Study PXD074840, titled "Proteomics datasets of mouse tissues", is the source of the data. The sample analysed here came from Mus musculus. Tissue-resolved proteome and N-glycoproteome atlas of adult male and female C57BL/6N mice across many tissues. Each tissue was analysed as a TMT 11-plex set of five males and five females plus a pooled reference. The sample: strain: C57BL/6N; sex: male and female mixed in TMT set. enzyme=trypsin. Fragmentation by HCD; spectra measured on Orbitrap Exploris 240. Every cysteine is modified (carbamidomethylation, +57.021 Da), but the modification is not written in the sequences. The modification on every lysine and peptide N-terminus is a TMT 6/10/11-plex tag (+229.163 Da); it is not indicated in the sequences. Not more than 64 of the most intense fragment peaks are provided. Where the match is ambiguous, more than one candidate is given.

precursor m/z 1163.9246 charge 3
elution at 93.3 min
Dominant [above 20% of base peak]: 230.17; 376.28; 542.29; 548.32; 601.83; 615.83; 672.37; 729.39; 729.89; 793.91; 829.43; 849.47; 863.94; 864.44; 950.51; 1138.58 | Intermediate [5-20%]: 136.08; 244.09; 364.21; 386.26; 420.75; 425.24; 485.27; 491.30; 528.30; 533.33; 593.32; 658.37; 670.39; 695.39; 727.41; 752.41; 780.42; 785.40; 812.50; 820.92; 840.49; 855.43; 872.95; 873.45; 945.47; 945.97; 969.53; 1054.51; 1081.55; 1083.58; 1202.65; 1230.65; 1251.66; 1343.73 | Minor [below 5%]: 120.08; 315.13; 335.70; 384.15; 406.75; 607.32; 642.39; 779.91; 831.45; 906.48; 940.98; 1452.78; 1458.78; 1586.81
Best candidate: GVFHGIENFINEASYMSILGMTPGFGDK (99%)
Modifications: only the fixed ones
Monoisotopic mass: 3488.7514 Da
Bond coverage: 23 of 27
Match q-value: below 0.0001
Neutral mass: 3488.752 Da
Order not fixed by the main ion series: G1-V2, Y15-I18
Identified fragments:
m/z 120.08: F immonium
m/z 136.08: Y immonium
m/z 230.17: whole tag
m/z 244.09: EN internal
m/z 315.13: NEA internal
m/z 335.70: b4²⁺
m/z 364.21: b5²⁺
m/z 376.28: y1
m/z 386.26: b2
m/z 420.75: b6²⁺
m/z 425.24: y6²⁺
m/z 485.27: b7²⁺
m/z 491.30: y2
m/z 533.33: b3
m/z 542.29: b8²⁺
m/z 548.32: y3
m/z 615.83: b9²⁺
m/z 642.39: a4
m/z 670.39: b4
m/z 672.37: b10²⁺
m/z 695.39: y4
m/z 727.41: b5
m/z 729.39: b11²⁺
m/z 729.89: b11²⁺ 13C
m/z 752.41: y5
m/z 785.40: b12-NH3²⁺
m/z 793.91: b12²⁺
m/z 812.50: a6
m/z 820.92: b13-NH3²⁺
m/z 829.43: b13²⁺
m/z 831.45: y6-H2O
m/z 840.49: b6
m/z 849.47: y6
m/z 863.94: b14-H2O²⁺
m/z 864.44: b14-H2O²⁺ 13C
m/z 872.95: b14²⁺
m/z 873.45: y14²⁺
m/z 945.47: b15-H2O²⁺
m/z 945.97: b15-NH3²⁺
m/z 950.51: y7
m/z 969.53: b7
m/z 1054.51: b17-H2O²⁺
m/z 1081.55: y8
m/z 1083.58: b8
m/z 1138.58: y9
m/z 1202.65: a9
m/z 1230.65: b9
m/z 1251.66: y10
m/z 1343.73: b10
m/z 1586.81: b12